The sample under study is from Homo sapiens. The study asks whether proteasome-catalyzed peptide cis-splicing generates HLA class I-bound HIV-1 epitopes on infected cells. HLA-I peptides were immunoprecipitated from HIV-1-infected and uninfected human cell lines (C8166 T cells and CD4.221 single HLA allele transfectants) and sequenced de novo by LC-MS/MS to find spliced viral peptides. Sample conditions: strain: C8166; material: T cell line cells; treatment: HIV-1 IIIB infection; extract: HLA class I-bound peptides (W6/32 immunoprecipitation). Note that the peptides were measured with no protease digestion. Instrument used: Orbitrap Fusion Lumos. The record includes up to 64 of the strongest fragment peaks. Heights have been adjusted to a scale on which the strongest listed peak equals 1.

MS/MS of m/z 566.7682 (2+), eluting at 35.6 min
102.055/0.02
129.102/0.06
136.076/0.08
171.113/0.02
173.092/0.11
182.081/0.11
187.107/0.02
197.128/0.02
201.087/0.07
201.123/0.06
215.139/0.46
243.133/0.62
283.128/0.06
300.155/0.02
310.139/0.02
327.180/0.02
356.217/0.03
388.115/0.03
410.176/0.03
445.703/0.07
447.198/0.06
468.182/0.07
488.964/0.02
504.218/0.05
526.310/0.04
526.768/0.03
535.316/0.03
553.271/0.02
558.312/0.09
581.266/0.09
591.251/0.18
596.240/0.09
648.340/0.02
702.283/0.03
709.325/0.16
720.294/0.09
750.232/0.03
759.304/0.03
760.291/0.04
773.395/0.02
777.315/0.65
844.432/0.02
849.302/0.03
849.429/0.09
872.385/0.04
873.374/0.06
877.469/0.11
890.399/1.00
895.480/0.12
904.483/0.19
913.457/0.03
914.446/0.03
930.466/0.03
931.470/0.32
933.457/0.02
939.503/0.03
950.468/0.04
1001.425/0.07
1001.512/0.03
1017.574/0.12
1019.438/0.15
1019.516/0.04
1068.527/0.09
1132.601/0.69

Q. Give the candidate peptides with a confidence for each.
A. LELGESGHQY
Match confidence: 99%
Other contenders: none

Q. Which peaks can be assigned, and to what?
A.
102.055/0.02 imm E
129.102/0.06 n/a
136.076/0.08 imm Y
171.113/0.02 internal LG
173.092/0.11 n/a
182.081/0.11 y1
187.107/0.02 n/a
197.128/0.02 n/a
201.087/0.07 n/a
201.123/0.06 n/a
215.139/0.46 a2
243.133/0.62 b2
283.128/0.06 n/a
300.155/0.02 internal ELG
310.139/0.02 y2
327.180/0.02 n/a
356.217/0.03 b3
388.115/0.03 n/a
410.176/0.03 internal SGHQ
445.703/0.07 y8(2+)
447.198/0.06 y3
468.182/0.07 n/a
488.964/0.02 n/a
504.218/0.05 y4
526.310/0.04 n/a
526.768/0.03 n/a
535.316/0.03 n/a
553.271/0.02 n/a
558.312/0.09 n/a
581.266/0.09 n/a
591.251/0.18 y5
596.240/0.09 n/a
648.340/0.02 n/a
702.283/0.03 y6-H2O
709.325/0.16 n/a
720.294/0.09 y6
750.232/0.03 n/a
759.304/0.03 y7-H2O
760.291/0.04 y7-NH3
773.395/0.02 n/a
777.315/0.65 y7
844.432/0.02 n/a
849.302/0.03 n/a
849.429/0.09 n/a
872.385/0.04 y8-H2O
873.374/0.06 y8-NH3
877.469/0.11 n/a
890.399/1.00 y8
895.480/0.12 n/a
904.483/0.19 n/a
913.457/0.03 n/a
914.446/0.03 n/a
930.466/0.03 n/a
931.470/0.32 n/a
933.457/0.02 n/a
939.503/0.03 n/a
950.468/0.04 n/a
1001.425/0.07 y9-H2O
1001.512/0.03 n/a
1017.574/0.12 n/a
1019.438/0.15 y9
1019.516/0.04 n/a
1068.527/0.09 n/a
1132.601/0.69 n/a

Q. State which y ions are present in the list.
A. y1, y2, y3, y4, y5, y6, y7, y8 and y9.

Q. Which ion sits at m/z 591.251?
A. The ion at m/z 591.251 is y5, corresponding to the last 5 residues (SGHQY), charge 1+.

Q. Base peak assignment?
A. The peak at m/z 890.399 comes from y8, that is, the last 8 residues (LGESGHQY), charge 1+.